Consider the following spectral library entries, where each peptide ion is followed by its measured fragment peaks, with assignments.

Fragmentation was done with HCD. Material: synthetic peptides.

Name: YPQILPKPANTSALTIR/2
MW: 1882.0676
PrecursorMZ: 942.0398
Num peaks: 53
101.071 10 Imm-Q
101.837 3
112.808 3
129.102 8
130.213 3
175.118 11 y1
179.854 5
200.100 7
210.928 7
226.118 20 int PQ
248.620 8
270.286 8
292.374 7
304.661 7
339.203 27 int PQI
372.074 7
389.184 21 b3
428.747 7
452.286 11 int PQIL
502.265 19 b4
505.149 9
508.590 8
508.959 8
541.810 9
587.355 17 a5
588.802 8
615.343 10 b5
634.858 8 y12++
659.178 8
717.664 8
735.379 9
836.778 8
860.511 14 y16++
875.482 8 y8
878.478 10
921.135 8
933.518 8 parent-NH3++
999.079 8
1043.583 39 y10
1109.001 8
1140.888 8
1171.678 8 y11
1264.207 7
1268.733 100 y12
1307.880 7
1330.940 9
1381.808 27 y13
1382.829 10
1407.188 8
1581.201 9
1581.670 8
1824.596 8
1849.769 7
Confidence: 99%